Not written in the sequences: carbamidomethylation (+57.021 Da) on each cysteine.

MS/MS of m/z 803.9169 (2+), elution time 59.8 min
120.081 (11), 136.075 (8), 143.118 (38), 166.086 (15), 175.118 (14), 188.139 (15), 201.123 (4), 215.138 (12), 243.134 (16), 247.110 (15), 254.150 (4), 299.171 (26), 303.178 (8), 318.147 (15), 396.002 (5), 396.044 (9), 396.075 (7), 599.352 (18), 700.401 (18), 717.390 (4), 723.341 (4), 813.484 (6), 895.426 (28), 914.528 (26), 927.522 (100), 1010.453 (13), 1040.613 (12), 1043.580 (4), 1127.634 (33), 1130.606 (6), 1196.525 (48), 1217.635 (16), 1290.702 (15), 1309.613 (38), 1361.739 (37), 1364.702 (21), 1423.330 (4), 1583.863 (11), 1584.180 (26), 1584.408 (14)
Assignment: LEFSSETITPVIDR
Chance of being right: 0.99
Chemical formula: C71H115N17O25
Monoisotopic mass: 1605.8250 Da
Precursor mass error: -3.6 ppm
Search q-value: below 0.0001
From protein: Heterogeneous nuclear ribonucleoprotein l (Hnrnp l), putative (A0A3Q0KBW8)
Position in protein: 116-129
Observed mass: 1605.819 Da
Identified fragments: imm(F) = 120.081 | y1 = 175.118 | a2 = 215.138 | b2 = 243.134 | y5 = 599.352 | y6 = 700.401 | y7 = 813.484 | y8 = 914.528 | y9 = 1043.580 | y10 = 1130.606 | y11 = 1217.635 | y12 = 1364.702

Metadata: This sample is of Schistosoma mansoni origin. Sample conditions: material: esophageal fragment of adult worm; time: adult, 45 days after mouse infection. The protease used was trypsin. Note that the instrument was Q Exactive HF.